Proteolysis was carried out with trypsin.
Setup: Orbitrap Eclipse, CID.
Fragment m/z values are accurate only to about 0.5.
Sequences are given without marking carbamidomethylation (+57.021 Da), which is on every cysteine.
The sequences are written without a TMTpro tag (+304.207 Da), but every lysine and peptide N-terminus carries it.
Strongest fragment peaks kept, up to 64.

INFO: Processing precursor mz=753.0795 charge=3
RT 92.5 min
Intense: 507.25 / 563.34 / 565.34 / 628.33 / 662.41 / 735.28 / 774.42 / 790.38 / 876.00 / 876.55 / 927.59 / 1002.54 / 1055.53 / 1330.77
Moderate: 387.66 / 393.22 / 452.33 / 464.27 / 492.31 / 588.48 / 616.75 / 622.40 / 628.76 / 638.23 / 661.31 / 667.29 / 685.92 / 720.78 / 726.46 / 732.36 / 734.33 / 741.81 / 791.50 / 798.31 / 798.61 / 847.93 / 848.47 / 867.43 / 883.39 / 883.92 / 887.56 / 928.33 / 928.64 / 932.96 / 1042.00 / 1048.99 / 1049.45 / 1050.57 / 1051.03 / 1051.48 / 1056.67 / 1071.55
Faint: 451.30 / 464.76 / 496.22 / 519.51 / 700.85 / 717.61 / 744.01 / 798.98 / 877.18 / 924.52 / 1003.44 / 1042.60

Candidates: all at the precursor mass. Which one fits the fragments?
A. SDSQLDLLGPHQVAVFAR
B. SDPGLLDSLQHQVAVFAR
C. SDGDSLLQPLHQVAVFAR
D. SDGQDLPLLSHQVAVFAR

Candidate B, SDPGLLDSLQHQVAVFAR. Series b and y, matched ions: 16 for A, 24 for B, 16 for C and 16 for D.

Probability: 0.99
Peak assignments: 393.22 [y3]; 464.27 [y8++]; 492.31 [y4]; 507.25 [b2]; 563.34 [y5]; 628.33 [y11++]; 661.31 [b4]; 662.41 [y6]; 685.92 [y12++]; 734.33 [b11++]; 774.42 [b5]; 790.38 [y7]; 791.50 [y7 isotope]; 798.61 [b12++]; 847.93 [b13++]; 876.00 [y16++]; 883.39 [b14++]; 887.56 [b6]; 927.59 [y8]; 932.96 [b15++]; 1002.54 [b7]; 1003.44 [b7 isotope]; 1042.00 [b17++]; 1055.53 [y9]; 1056.67 [y9 isotope]; 1071.55 [b8-H2O]; 1330.77 [b10]